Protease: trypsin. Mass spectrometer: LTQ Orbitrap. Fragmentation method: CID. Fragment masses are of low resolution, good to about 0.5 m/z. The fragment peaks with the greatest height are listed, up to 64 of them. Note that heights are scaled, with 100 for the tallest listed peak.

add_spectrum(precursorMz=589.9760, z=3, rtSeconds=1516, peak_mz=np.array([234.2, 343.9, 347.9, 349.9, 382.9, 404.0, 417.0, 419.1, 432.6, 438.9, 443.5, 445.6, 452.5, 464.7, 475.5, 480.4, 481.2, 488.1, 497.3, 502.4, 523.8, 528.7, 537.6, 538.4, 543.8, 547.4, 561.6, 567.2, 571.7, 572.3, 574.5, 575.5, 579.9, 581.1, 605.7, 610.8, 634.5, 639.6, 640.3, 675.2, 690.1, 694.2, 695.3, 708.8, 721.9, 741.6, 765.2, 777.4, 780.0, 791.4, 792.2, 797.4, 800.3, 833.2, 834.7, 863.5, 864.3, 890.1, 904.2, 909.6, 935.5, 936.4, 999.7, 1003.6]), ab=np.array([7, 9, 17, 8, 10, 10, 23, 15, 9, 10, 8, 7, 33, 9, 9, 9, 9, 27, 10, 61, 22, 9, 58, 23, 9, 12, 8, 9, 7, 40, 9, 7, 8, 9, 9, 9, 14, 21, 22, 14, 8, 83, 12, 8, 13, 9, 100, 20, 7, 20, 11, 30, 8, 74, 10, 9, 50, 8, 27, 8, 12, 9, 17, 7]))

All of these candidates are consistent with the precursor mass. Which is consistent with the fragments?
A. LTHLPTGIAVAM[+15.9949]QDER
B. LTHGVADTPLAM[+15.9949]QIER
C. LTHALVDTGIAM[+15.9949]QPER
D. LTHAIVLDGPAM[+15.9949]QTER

Best fit: A
b and y ions matched in the spectrum: 20 for A, 9 for B, 4 for C and 6 for D.

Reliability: very strong, 99%
Peak labels: y3 419.1 | y5 694.2 | y6 765.2 | y7 864.3 | y7(2+) 432.6 | y13(2+) 708.8 | y14(2+) 777.4 | b9(2+) 452.5 | b10 1003.6 | b10(2+) 502.4 | b11(2+) 537.6 | b13(2+) 675.2 | b15(2+) 797.4 | b11-H2O(2+) 528.7 | y5 M+1 695.3